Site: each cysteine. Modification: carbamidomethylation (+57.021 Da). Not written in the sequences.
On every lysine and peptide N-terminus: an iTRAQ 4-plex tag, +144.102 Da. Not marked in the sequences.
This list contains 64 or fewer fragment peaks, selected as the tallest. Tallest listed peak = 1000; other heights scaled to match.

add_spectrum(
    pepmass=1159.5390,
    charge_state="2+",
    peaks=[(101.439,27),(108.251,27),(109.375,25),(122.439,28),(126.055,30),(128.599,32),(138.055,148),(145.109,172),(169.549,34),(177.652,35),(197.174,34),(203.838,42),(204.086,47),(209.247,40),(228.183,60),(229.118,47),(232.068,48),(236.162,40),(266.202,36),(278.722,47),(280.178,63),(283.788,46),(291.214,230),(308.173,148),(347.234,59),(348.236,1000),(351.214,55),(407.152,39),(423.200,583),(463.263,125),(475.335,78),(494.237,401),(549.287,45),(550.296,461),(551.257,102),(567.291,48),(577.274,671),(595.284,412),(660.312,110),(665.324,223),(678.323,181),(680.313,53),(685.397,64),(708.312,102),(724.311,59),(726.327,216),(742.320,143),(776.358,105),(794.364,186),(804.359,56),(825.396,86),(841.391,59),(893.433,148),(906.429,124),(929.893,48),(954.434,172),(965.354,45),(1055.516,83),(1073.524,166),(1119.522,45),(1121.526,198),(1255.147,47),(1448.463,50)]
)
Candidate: YDATMVEINPM(ox)VEDSDGK
Conf.: high, 85%
Could also be: YDATM(ox)VEINPMVEDSDGK (very low, 15%)
Same sequence; the site is what is uncertain.
Formula: C92[13C]6H156N22[15N]2O36S2; Mass error: -2.7 ppm; Backbone bonds with an ion: 14 of 17; From protein: Succinate--CoA ligase [ADP-forming] subunit beta, mitochondrial (Sucla2, Q9Z2I9); Position in protein: 250-267; Neutral mass: 2317.063 Da; Stretches of unproven order: I8-M11
Ion assignments for the leading candidate: 291.214 -> y1 | 348.236 -> y2 | 463.263 -> y3 | 550.296 -> y4 | 665.324 -> y5 | 794.364 -> y6 | 893.433 -> y7 | 308.173 -> b1 | 423.200 -> b2 | 494.237 -> b3 | 595.284 -> b4 | 726.327 -> b5 | 825.396 -> b6 | 954.434 -> b7 | 776.358 -> y6-H2O | 1073.524 -> y9-CH4SO | 577.274 -> b4-H2O | 708.312 -> b5-H2O | 280.178 -> a1 | 567.291 -> a4 | 229.118 -> VE internal | 145.109 -> whole tag

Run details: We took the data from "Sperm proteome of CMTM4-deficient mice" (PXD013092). The material is from Mus musculus. Sample details: material: sperm; itraq mix: Cmtm4 knockout and wild type. Proteins were proteolysed with trypsin. Acquisition was done on Q Exactive.